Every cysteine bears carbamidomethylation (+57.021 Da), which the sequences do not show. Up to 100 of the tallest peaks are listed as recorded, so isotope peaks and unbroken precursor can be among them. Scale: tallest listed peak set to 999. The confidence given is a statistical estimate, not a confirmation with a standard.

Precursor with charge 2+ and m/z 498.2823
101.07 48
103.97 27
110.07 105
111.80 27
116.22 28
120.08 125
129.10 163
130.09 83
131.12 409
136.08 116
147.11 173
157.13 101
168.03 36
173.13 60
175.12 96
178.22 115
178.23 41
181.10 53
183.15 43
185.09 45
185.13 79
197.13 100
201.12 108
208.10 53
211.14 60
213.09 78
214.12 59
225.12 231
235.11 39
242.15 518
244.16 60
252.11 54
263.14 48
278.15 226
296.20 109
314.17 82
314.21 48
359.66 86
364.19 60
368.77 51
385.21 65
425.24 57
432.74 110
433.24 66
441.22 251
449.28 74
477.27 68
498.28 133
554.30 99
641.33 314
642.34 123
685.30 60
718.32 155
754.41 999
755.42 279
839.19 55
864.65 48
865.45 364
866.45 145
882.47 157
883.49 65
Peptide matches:
1. LQLSLYMK, 99%
Precursor error: -2.1 ppm
Share of listed intensity explained: 66%
Source protein: Scavenger receptor class B member 1 (SCARB1, Q8WTV0)
Organism: Homo sapiens
Observed mass: 994.550 Da
Marked peaks: Q immonium = 101.07; y(1)-H2O = 129.10; y(1)-NH3 = 130.09; Y immonium = 136.08; y(1) = 147.11; int(LS-CO) = 173.13; int(LS) = 201.12; b(2)-NH3 = 225.12; b(2) = 242.15; y(2) = 278.15; int(LSL-H2O) = 296.20; int(LSL) = 314.21; int(SLY) = 364.19; b(4)-NH3 = 425.24; y(7)-H2O++ = 432.74; y(7)-H2O++ isotope = 433.24; y(3) = 441.22; int(LSLY) = 477.27; precursor++ = 498.28; y(4) = 554.30; y(5) = 641.33; y(5) isotope = 642.34; y(6) = 754.41; y(6) isotope = 755.42; y(7)-NH3 = 865.45; y(7)-NH3 isotope = 866.45; y(7) = 882.47

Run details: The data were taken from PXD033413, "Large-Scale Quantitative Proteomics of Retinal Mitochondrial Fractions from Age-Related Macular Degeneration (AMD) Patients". organism=Homo sapiens. Experimental condition: material: retinal pigment epithelium, organelle-enriched fraction; clinical group: early AMD (Minnesota Grading System stage 2). Protease used: trypsin. What were the spectra measured on? Orbitrap Fusion Lumos.